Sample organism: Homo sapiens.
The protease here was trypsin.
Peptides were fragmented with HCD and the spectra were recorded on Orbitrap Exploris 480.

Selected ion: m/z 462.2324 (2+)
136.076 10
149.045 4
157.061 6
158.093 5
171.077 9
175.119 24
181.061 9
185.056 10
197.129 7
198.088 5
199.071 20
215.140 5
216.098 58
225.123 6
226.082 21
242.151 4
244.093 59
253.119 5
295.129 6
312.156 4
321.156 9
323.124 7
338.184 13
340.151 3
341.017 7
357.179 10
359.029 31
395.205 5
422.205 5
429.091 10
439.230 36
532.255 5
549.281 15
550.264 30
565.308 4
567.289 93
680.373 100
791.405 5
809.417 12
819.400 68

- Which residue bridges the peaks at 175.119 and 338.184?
  For a gap of 163.065, the match is tyrosine (Y), with residue mass 163.063.

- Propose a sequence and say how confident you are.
  QDLAGTYR
Probability: 99%

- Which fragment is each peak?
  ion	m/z
Imm-Y	136.076
y1-NH3	158.093
y1	175.119
a2	216.098
b2-H2O	226.082
LAG internal	242.151
b2	244.093
y2-NH3	321.156
y2	338.184
b3-NH3	340.151
b3	357.179
y3-NH3	422.205
y3	439.230
y5-H2O	549.281
y5-NH3	550.264
y5	567.289
y6	680.373

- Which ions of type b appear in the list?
  b2 and b3.

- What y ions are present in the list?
  y1, y2, y3, y5 and y6.

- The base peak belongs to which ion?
  Ion: y6. m/z: 680.373. Corresponds to the last 6 residues (LAGTYR), charge 1+.